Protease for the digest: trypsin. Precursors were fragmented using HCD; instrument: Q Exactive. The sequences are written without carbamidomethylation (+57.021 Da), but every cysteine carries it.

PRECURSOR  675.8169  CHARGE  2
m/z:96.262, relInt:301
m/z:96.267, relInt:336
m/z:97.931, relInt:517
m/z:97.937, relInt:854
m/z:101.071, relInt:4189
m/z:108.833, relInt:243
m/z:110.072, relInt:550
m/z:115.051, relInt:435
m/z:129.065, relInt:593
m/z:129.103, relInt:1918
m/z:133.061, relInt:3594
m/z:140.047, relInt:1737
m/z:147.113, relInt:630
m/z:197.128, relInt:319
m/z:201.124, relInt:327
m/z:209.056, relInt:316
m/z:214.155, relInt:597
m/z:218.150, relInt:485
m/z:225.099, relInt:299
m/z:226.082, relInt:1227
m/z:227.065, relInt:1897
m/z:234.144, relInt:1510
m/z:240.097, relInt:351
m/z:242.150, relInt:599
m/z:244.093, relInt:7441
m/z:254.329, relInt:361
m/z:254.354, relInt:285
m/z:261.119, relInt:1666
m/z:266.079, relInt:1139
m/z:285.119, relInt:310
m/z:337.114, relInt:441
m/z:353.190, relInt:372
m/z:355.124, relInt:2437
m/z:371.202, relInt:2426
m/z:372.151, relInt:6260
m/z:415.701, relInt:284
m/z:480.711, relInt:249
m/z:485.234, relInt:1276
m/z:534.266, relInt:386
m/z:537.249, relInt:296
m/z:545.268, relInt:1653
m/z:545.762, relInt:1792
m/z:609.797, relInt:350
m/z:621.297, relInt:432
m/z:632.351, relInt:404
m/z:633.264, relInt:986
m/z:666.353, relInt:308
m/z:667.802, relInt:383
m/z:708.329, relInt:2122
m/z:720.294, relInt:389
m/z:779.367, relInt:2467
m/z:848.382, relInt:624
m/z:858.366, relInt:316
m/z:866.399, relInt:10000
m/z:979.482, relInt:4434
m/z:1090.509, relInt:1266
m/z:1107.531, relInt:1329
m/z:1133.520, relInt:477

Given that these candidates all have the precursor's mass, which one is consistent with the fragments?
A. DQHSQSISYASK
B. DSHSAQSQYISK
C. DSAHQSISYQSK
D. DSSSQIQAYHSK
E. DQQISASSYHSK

Best fit: E
The matched b and y ions number 4 for A, 2 for B, 2 for C, 4 for D and 13 for E.

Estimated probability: 99%
Assigned peaks: y8 = 866.399, b2 = 244.093, b3 = 372.151, y9 = 979.482, immonium Q = 101.071, y7 = 779.367, b3-NH3 = 355.124, y3 = 371.202, y6 = 708.329, y1-H2O = 129.103, b2-NH3 = 227.065, y10-NH3²⁺ = 545.762, y10-H2O²⁺ = 545.268, y2 = 234.144, y10 = 1107.531, b4 = 485.234, y10-NH3 = 1090.509, b2-H2O = 226.082, y1 = 147.113, y8-H2O = 848.382, internal QI = 242.150, internal QI-CO = 214.155, immonium H = 110.072, y5 = 621.297, y4 = 534.266, y3-H2O = 353.190, internal IS = 201.124, internal HS = 225.099